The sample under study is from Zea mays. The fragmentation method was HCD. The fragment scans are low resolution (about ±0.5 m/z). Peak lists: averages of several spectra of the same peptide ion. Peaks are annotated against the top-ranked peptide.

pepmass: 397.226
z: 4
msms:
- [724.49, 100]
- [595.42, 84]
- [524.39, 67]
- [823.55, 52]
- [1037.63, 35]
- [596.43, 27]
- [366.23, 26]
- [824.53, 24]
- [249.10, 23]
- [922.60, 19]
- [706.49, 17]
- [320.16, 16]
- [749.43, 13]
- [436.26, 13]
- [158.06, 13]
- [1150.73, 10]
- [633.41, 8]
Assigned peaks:
y1-NH3: 158.06
b4: 436.26
y4: 524.39
y5: 595.42
y5 M+1: 596.43
b13²⁺ or y6-H2O: 706.49
y6: 724.49
y7: 823.55
y7 M+1: 824.53
y8: 922.60
y9: 1037.63
y10: 1150.73
Sequences that fit:
1) LGQHLDVVEAHLVR (99%)
PTMs: none | Chemical formula: C70H116N22O20 | Explained intensity: 84%